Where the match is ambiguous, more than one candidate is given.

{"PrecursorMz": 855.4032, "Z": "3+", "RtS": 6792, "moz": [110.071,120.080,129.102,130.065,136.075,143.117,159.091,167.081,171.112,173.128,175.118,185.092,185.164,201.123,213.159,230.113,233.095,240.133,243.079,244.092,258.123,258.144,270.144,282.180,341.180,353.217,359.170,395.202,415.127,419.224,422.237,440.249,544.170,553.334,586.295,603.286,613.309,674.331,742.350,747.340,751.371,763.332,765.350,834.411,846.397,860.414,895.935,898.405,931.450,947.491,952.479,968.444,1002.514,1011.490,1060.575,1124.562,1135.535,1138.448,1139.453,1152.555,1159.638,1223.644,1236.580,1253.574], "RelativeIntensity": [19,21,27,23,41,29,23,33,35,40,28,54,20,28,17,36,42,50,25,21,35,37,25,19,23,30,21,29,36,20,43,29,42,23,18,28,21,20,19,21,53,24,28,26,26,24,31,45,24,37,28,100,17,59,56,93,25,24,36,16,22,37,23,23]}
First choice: EMGDEVIVVTTHEGVPEEFYGAR
Conf.: highly likely
PTMs: none
Error: -0.9 ppm
Intensity explained: 26%
Bond coverage: 9 of 22
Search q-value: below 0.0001
Fragment assignments: {"968.44": "y8", "233.10": "a2", "544.17": "b5-H2O", "136.08": "imm(Y)", "415.13": "b4-H2O", "895.94": "y16^2", "952.48": "y17^2", "175.12": "y1", "846.40": "y15^2", "243.08": "b2-H2O", "1253.57": "y11", "613.31": "y5", "120.08": "imm(F)", "110.07": "imm(H)", "742.35": "y6", "1152.56": "y21^2"}

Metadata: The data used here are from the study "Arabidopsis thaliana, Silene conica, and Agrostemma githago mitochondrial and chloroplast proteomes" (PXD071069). The study asks how loss of mitochondrial tRNA and ribosomal protein genes has reshaped the mitochondrial translation machinery, by comparing proteomes of purified mitochondria, purified chloroplasts and total leaf tissue across flowering plants with different mitochondrial gene content. Two biological replicates were taken per species and sample type. This subset holds the Arabidopsis thaliana purified chloroplast replicates. The sample: organism: Arabidopsis thaliana; strain: Col-0; material: purified chloroplasts from rosette leaves; time: about 9 weeks after sowing; medium: potting mix, short day (10 h light); extract: PreOmics iST lysis, S-trap tryptic digest. For digestion, trypsin was used. Spectra from Q Exactive HF, fragmentation method HCD.